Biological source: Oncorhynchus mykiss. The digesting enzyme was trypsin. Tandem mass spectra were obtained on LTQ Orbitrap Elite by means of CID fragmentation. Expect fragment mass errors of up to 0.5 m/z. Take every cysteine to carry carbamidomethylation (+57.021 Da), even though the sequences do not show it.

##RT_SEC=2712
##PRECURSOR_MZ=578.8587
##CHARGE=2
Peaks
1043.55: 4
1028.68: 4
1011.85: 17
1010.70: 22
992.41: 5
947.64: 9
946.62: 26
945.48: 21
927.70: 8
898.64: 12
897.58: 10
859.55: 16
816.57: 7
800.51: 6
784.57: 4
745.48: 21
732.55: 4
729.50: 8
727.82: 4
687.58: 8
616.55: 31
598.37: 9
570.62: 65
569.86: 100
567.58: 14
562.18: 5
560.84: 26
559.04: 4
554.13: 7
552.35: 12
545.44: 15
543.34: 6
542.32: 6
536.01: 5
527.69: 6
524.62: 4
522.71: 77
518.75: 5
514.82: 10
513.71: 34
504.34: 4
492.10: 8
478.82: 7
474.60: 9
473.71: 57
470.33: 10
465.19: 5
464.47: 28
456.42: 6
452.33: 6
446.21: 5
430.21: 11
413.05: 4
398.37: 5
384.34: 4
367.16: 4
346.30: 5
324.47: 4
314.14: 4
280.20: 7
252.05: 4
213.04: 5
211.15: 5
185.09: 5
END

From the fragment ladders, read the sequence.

The precursor appears at m/z 578.8587 with charge 2+; its neutral mass is 1155.703 Da.

The y ions, taken from the C-terminus, build up from water plus a proton (19.018):
y ion 470.33: +451.31 = an unread stretch
y ion 598.37: +128.04 = K/Q
y ion 745.48: +147.11 = F
y ion 859.55: +114.07 = N
y ion 946.62: +87.07 = S
y ion 1043.55: +96.93 = P
Gap between the last y ion and the whole peptide (MH+): 113.16 = L/I

From a start of one proton (1.007), the b ions read from the N-terminal end:
b2 211.15: +210.14 = a gap that fits L/I + P (order open)
b ion 784.57: +573.42 = an unread stretch
b ion 897.58: +113.01 = L/I
b ion 1010.70: +113.12 = L/I
Interval from the last b ion to the full peptide (MH+ less H2O): 128.00 = K/Q

Across the two ladders, b 784.57 to the complement of y 470.33: 97.18 = P

The sequence assigned to this spectrum is LPSNFKPIIK, and its computed mass is 1155.702 Da. Note that the steps do not separate L from I or K from Q.

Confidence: 0.99
Fragment matches: 470.33 y4, 598.37 y5, 745.48 y6, 859.55 y7, 430.21 y7++, 946.62 y8, 473.71 y8++, 1043.55 y9, 522.71 y9++, 211.15 b2, 784.57 b7, 897.58 b8, 1010.70 b9, 452.33 y4-H2O, 280.20 b3-H2O, 542.32 b5-NH3, 569.86 precursor-H2O++, 947.64 y8 isotope, 1011.85 b9 isotope